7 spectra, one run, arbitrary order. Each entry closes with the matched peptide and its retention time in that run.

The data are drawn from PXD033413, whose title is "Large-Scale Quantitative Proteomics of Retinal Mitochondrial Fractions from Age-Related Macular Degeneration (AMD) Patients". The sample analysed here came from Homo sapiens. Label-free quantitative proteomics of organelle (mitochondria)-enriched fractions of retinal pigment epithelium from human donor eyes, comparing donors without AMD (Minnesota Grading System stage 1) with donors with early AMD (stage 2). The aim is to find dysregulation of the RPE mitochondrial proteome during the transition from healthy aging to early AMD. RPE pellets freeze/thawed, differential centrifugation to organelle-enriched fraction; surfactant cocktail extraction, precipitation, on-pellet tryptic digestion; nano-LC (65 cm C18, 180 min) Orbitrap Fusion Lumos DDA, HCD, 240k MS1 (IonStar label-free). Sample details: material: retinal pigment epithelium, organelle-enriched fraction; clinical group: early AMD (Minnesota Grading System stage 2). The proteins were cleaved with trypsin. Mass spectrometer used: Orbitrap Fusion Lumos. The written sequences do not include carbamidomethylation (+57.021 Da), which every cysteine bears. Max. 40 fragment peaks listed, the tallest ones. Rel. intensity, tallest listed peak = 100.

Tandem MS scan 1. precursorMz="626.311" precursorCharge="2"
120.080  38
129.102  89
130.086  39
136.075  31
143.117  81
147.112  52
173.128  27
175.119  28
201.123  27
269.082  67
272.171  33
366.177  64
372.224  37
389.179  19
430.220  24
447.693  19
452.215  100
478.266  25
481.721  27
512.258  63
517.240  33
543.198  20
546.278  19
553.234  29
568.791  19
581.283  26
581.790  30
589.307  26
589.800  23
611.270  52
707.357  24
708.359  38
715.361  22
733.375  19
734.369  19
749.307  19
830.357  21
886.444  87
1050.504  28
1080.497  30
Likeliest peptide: DLHFEGMFKK, 99%
Ions assigned: y1-H2O 129.102; y7 886.444; b3 366.177; y8++ 512.258; y1 147.112; y1-NH3 130.086; imm(F) 120.080; a2 201.123; b7 830.357; y9++ 568.791
RT: 54.0 min

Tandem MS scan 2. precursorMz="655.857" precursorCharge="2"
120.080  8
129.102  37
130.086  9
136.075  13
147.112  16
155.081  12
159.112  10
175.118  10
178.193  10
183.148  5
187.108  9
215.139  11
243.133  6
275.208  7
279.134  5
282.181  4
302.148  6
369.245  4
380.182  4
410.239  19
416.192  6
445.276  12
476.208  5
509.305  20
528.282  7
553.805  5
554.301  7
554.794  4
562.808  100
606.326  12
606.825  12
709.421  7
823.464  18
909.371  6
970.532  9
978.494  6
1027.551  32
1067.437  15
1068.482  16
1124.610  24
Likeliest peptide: VSPGFNSLSFKK, 99%
Ions assigned: y10++ 562.808; y1-H2O 129.102; y9 1027.551; y10 1124.610; y4 509.305; y7 823.464; y1 147.112; int(PG) 155.081; y11++ 606.326; y11++ isotope 606.825; a2 159.112; b2 187.108; y8 970.532; y1-NH3 130.086; imm(F) 120.080; y6 709.421; y2 275.208; y10-NH3++ 554.301; int(PGFN) 416.192; int(PGF) 302.148; y10-H2O++ 553.805
RT: 48.3 min

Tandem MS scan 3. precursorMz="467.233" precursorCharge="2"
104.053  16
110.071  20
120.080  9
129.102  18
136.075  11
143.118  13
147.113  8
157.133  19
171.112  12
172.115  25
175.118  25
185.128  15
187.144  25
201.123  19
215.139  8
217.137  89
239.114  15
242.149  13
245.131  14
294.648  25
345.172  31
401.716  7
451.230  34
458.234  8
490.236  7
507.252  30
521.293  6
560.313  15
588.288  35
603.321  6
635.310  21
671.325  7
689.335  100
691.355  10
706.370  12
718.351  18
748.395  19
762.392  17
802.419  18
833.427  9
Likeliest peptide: MITHFER, 99%
Ions assigned: y5 689.335; a2 217.137; y4 588.288; y3 451.230; y5++ 345.172; int(IT-CO) 187.144; y1 175.118; y4++ 294.648; imm(H) 110.071; y6 802.419; imm(M) 104.053; int(TH) 239.114; b2 245.131; imm(F) 120.080; int(IT) 215.139; y6++ 401.716; y5-H2O 671.325
RT: 26.6 min

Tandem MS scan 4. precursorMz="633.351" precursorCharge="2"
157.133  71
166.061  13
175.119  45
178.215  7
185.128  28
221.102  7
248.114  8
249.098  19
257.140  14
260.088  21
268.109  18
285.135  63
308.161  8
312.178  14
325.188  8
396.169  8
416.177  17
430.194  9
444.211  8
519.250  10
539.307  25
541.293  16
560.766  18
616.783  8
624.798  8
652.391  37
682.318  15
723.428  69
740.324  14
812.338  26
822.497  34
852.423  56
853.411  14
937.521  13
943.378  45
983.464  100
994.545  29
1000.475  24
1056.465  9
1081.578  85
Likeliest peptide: ALSGDVALNIHR, 99%
Ions assigned: y10 1081.578; a2 157.133; y6 723.428; y1 175.119; y5 652.391; y7 822.497; y9 994.545; b2 185.128; y4 539.307; int(SGD) 260.088; y10++ 541.293; y2 312.178; y8 937.521; b5 444.211
Probably mixed in: FHMGLYGETGR, charge 2, m/z 634.30; its peaks: b2 285.135; b3 416.177; y5 519.250; y6 682.318; y8 852.423; y9 983.464
RT: 44.6 min

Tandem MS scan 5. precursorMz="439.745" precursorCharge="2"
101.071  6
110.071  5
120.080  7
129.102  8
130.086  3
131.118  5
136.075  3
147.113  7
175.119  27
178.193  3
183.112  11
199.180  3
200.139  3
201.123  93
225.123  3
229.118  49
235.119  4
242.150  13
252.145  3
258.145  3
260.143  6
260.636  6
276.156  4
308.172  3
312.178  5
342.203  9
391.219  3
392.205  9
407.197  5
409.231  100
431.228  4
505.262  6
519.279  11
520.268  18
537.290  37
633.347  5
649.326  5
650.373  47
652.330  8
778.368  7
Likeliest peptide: DLLQPHR, 99%
Ions assigned: y3 409.231; a2 201.123; b2 229.118; y5 650.373; y4 537.290; y1 175.119; y4-NH3 520.268; int(LQ) 242.150; y4-H2O 519.279; b3 342.203; y3-NH3 392.205; imm(Q) 101.071; y4-NH3++ 260.636; y2 312.178; y5-NH3 633.347; imm(H) 110.071; int(PH) 235.119; p-NH3++ 431.228; y3-H2O 391.219
RT: 26.9 min

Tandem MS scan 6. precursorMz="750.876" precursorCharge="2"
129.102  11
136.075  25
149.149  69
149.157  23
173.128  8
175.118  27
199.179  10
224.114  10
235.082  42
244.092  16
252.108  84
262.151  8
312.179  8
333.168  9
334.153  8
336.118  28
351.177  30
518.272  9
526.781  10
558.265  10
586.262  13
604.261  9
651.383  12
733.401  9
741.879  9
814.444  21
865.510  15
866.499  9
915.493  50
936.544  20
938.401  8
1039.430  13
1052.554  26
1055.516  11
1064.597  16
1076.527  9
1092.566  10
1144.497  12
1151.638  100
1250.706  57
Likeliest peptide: YGDLHTYLLYSR, 99%
Ions assigned: y7 915.493; b3 336.118; y1 175.118; y8 1052.554; imm(Y) 136.075; y6 814.444; b5 586.262; y5 651.383; y8++ 526.781; a5 558.265; b9 1076.527; y8-NH3++ 518.272; p-H2O++ 741.879; y2 262.151
RT: 69.3 min

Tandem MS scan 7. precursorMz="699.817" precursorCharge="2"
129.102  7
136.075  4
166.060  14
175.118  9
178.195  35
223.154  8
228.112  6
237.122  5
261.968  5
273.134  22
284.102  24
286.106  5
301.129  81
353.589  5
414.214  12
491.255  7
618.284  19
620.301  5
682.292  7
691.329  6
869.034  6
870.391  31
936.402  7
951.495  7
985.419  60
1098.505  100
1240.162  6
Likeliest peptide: YHLDSYEQSTR, 99%
Ions assigned: y9 1098.505; b2 301.129; y8 985.419; y7 870.391; a2 273.134; y10++ 618.284; b3 414.214; y1 175.118; y4 491.255; y5 620.301; imm(Y) 136.075
RT: 26.6 min